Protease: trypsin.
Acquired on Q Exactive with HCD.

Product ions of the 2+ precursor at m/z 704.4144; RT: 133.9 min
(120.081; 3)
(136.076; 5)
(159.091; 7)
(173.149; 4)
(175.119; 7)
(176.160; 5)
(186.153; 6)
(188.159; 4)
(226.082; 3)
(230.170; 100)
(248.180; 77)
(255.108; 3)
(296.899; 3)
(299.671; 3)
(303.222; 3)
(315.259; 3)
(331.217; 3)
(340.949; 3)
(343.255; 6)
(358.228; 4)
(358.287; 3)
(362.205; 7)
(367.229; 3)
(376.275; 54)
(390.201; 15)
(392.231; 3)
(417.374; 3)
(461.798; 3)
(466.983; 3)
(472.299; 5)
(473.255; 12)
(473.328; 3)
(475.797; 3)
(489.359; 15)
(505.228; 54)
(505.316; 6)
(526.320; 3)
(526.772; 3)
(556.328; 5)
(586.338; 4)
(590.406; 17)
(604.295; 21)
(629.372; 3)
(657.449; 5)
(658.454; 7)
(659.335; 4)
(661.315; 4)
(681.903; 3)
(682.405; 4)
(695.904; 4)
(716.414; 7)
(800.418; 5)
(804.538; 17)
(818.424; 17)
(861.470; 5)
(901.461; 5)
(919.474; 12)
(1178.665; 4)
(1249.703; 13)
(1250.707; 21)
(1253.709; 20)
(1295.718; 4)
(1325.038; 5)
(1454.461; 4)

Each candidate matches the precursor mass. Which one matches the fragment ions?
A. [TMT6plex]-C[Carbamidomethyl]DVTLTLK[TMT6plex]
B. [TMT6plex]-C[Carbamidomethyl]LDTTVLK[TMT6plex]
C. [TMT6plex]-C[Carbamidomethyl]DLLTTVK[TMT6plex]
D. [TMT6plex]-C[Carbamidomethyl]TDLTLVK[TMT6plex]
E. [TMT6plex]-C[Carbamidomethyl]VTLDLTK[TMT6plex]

A; [TMT6plex]-C[Carbamidomethyl]DVTLTLK[TMT6plex]. The counts of b and y ions that match are 9 for A, 4 for B, 3 for C, 2 for D and 4 for E.

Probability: 0.98
Assigned peaks: whole tag (230.170), a1 (362.205), y1 (376.275), b1 (390.201), y2 (489.359), b2 (505.228), y3 (590.406), b3 (604.295), precursor-NH3²⁺ (695.904), b5-H2O (800.418), y5 (804.538), b5 (818.424), b6-H2O (901.461), b6 (919.474)